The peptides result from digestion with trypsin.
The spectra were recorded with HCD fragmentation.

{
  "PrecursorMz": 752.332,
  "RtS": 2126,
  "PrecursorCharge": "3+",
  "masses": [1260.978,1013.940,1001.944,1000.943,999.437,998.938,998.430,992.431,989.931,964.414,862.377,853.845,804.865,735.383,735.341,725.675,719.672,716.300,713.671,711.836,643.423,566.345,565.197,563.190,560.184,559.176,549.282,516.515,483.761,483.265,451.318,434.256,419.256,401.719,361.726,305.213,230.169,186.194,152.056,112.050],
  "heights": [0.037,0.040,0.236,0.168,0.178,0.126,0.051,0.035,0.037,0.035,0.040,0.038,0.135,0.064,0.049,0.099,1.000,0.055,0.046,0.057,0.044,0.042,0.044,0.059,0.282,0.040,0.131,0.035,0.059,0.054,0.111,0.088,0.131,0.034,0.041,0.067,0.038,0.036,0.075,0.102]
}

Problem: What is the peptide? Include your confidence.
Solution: [+304.2071]-EDGEES[+79.9663]EEEDRDK[+304.2071] - confident, 99%

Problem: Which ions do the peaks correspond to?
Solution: 451.32 is y1, 566.35 is y2, 361.73 is y3 2+, 483.76 is y5 2+, 434.26 is b1, 549.28 is b2, 735.34 is b4, 711.84 is y9-H3PO4 2+, 804.87 is y11-H3PO4 2+, 862.38 is y12-H3PO4 2+, 719.67 is prec-H3PO4 3+, 305.21 is intact tag

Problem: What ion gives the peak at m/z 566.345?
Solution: At m/z 566.345: y2, corresponding to the last 2 residues (DK), charge 1+.

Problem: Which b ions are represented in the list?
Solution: b1, b2 and b4.

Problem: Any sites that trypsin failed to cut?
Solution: 1, located after R11.

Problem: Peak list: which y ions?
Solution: y1, y2, y3 and y5.